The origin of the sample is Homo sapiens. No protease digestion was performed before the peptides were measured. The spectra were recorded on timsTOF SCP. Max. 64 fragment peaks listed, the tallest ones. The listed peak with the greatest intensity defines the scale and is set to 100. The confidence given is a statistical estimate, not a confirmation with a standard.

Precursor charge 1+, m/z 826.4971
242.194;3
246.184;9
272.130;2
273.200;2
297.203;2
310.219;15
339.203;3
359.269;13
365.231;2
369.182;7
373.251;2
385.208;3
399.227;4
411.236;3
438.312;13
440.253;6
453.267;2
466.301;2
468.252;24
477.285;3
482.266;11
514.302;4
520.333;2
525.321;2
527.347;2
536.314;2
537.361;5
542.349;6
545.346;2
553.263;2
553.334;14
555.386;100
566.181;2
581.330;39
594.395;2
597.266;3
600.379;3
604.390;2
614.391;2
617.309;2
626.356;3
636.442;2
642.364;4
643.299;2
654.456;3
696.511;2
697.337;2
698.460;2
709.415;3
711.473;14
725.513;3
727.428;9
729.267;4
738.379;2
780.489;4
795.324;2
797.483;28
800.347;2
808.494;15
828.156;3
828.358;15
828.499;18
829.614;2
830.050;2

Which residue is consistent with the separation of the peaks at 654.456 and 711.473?
Observed 57.017, residue mass 57.021, matched to glycine (G).

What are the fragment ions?
555.386 = y5, 581.330 = b6, 468.252 = b5, 310.219 = internal PVI, 808.494 = p-H2O, 553.334 = a6, 711.473 = y7, 359.269 = y3, 438.312 = internal PVIK, 246.184 = y2, 369.182 = b4, 440.253 = a5, 709.415 = b7, 654.456 = y6, 272.130 = b3

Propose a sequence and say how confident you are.
DGVPVIKV
Assignment confidence: 90%

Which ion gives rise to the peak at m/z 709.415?
The signal at m/z 709.415 corresponds to b7, namely the first 7 residues (DGVPVIK), charge 1+.

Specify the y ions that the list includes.
y2, y3, y5, y6 and y7.

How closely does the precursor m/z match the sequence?
We calculate m/z 826.5033, so the error is -7.5 ppm.